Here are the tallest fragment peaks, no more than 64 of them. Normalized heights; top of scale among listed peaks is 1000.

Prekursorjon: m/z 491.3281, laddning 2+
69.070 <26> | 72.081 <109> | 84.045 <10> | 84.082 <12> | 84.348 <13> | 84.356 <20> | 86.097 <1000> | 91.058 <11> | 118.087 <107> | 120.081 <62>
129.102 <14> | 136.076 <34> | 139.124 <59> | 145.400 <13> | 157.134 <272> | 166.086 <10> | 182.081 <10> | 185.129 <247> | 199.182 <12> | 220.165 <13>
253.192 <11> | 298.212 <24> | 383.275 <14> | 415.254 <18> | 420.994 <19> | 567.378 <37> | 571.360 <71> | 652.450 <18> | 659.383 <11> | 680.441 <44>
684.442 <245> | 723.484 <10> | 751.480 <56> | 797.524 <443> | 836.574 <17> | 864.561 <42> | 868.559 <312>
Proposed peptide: IAIIRPSIV - confident, 99%
Mods: none | Molecular formula: C46H84N12O11 | Monoisotopic mass: 980.6383 Da | Precursor mass error: +3.5 ppm | Matched intensity: 87% | Bond coverage: 7 of 8 | From protein: Fatty acyl-CoA reductase 2 (FAR2, Q96K12) | Residues: 224-232 | Observed mass: 980.642 Da | Order not fixed by the main ion series: P6-S7
Fragment matches: 72.081: imm. V; 86.097: imm. L/I; 118.087: y1; 157.134: a2; 185.129: b2; 298.212: b3; 383.275: internal IIR; 415.254: y4; 571.360: y5; 684.442: y6; 723.484: a7; 751.480: b7; 797.524: y7; 836.574: a8; 864.561: b8; 868.559: y8

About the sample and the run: organism=Homo sapiens. Sample details: extract: MHC class I immunoprecipitated peptides. The workflow contained no protease digestion step. The experiment used orbitrap as its mass spectrometer.